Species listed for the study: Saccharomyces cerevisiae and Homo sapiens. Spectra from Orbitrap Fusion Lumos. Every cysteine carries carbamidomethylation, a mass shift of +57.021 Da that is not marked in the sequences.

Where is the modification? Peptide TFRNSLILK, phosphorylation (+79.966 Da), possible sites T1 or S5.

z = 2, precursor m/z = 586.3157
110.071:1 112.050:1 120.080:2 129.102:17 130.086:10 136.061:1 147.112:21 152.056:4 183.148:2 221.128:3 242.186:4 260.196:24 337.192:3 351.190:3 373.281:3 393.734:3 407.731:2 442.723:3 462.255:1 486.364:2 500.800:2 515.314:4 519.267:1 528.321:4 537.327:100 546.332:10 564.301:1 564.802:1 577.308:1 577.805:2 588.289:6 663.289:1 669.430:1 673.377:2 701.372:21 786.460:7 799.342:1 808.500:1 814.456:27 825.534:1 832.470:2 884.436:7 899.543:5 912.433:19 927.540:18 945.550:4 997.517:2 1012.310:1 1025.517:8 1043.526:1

The signal assigned to y7^2 at 462.255 and b4 at 519.267 is compatible with S5 and not with T1. TFRNS[Phospho]LILK, modified at S5.

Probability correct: 99%
Peak assignments:
- 147.112: y1
- 260.196: y2
- 373.281: y3
- 486.364: y4
- 462.255: y7^2
- 519.267: b4
- 799.342: b6
- 912.433: b7
- 1025.517: b8
- 129.102: y1-18
- 130.086: y1-17
- 242.186: y2-18
- 669.430: y6-98
- 825.534: y7-98
- 588.289: b5-98
- 701.372: b6-98
- 351.190: b6-98^2
- 814.456: b7-98
- 407.731: b7-98^2
- 927.540: b8-98
- 221.128: a2
- 884.436: a7
- 997.517: a8
- 537.327: parent-98^2
- 577.308: parent-18^2
- 577.805: parent-17^2
- 120.080: imm. F